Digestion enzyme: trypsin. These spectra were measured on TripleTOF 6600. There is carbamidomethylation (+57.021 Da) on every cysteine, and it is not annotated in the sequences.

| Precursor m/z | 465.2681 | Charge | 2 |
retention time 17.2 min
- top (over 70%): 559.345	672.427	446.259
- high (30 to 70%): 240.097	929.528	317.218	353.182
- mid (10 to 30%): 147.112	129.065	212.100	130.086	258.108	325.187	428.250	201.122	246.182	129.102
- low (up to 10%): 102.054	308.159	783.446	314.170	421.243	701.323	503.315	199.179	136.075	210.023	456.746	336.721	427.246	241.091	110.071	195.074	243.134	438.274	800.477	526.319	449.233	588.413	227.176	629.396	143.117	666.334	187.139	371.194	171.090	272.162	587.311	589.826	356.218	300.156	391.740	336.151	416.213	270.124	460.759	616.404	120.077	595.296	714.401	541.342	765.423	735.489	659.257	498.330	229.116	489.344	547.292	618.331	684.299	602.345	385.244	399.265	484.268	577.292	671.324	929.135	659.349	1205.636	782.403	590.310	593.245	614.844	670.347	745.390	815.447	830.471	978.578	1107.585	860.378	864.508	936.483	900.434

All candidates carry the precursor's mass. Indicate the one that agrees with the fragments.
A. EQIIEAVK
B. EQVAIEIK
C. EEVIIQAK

Choose A, EQIIEAVK. Matched b and y ions: 11 for A, 6 for B and 2 for C.

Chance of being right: 0.99
Interpreted peaks: 147.11 y1 | 246.18 y2 | 317.22 y3 | 446.26 y4 | 559.35 y5 | 672.43 y6 | 336.72 y6++ | 800.48 y7 | 258.11 b2 | 371.19 b3 | 484.27 b4 | 129.10 y1-H2O | 130.09 y1-NH3 | 428.25 y4-H2O | 541.34 y5-H2O | 783.45 y7-NH3 | 391.74 y7-H2O++ | 240.10 b2-H2O | 353.18 b3-H2O | 666.33 b6-H2O | 765.42 b7-H2O | 102.05 a1 | 929.53 precursor | 199.18 internal II-CO | 227.18 internal II | 243.13 internal IE | 300.16 internal EAV | 314.17 internal IEA | 356.22 internal IIE